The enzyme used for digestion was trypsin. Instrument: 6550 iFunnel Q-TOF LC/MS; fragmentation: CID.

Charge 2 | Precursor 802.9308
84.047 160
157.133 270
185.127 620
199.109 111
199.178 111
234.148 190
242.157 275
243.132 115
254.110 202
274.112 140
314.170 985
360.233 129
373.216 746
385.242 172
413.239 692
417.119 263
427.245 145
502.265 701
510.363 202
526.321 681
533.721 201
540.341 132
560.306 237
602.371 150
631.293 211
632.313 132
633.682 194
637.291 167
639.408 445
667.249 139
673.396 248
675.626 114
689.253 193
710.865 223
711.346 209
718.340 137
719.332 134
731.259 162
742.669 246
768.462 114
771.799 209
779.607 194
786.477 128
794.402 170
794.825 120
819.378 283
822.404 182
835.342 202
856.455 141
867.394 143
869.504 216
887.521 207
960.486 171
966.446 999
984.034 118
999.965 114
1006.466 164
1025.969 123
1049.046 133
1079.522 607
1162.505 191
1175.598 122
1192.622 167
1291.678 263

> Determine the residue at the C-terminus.
R = arginine.

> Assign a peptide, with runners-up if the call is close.
AIEVILFTSEEPTR
Confidence: almost certain

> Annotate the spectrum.
966.446 = y8, 314.170 = b3, 373.216 = y3, 502.265 = y4, 413.239 = b4, 526.321 = b5, 185.127 = b2, 1079.522 = y9, 639.408 = b6, 819.378 = y7, 157.133 = a2, 1291.678 = y11, 710.865 = y12++, 869.504 = b8-H2O, 631.293 = y5, 887.521 = b8, 385.242 = a4, 794.402 = prec-NH3++, 1192.622 = y10, 718.340 = y6, 786.477 = b7, 1175.598 = y10-NH3, 243.132 = internal IE, 768.462 = b7-H2O